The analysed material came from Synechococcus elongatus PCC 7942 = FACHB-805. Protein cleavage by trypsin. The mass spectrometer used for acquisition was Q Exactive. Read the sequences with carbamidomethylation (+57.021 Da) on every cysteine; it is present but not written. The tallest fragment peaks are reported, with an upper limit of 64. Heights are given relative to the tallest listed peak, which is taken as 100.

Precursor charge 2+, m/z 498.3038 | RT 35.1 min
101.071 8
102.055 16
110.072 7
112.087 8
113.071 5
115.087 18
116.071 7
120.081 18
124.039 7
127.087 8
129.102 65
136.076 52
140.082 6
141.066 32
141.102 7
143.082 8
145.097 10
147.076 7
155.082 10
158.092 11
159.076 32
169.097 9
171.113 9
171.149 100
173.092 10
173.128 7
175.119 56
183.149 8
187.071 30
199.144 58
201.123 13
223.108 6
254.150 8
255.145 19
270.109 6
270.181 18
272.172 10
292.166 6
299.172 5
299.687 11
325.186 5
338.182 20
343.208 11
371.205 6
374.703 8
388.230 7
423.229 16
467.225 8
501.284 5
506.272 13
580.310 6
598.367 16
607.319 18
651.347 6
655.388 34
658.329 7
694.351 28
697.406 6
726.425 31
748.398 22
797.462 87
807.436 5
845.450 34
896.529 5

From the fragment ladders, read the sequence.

Given a precursor m/z of 498.3038 and a charge of 2+, the neutral mass equals 994.593 Da.

y-ion ladder, read starting at the C-terminus, from H2O plus a proton (19.018):
y1 175.119: +156.101 = R
y3 388.230: +213.111 = a gap that may be G + R, or N + V (this step gives no order)
y5 598.367: +210.137 = a gap that may be L/I + P (this step gives no order)
y6 655.388: +57.021 = G
y7 726.425: +71.037 = A
y8 797.462: +71.037 = A
y9 896.529: +99.067 = V
Last y ion to whole peptide (MH+): 99.07 = V

b series, N-terminal end first, starting from the mass of a proton (1.007):
b2 199.144: +198.137 = a mass that would fit V + V
b3 270.181: +71.037 = A

What the steps support is VVAAG{210.137}{213.111}R; they leave the rest open.

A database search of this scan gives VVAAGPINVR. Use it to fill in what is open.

- PI: calculated 210.137, observed 210.137
- NV: calculated 213.111, observed 213.111
The peptide's calculated mass is 994.592 Da.

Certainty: 99%
What each peak is:
m/z 175.119: y1
m/z 388.230: y3
m/z 598.367: y5
m/z 299.687: y5 2+
m/z 655.388: y6
m/z 726.425: y7
m/z 797.462: y8
m/z 896.529: y9
m/z 199.144: b2
m/z 270.181: b3
m/z 158.092: y1-NH3
m/z 371.205: y3-NH3
m/z 171.149: a2
m/z 299.172: internal VAAG
m/z 325.186: internal PIN
m/z 112.087: R-NH3 immonium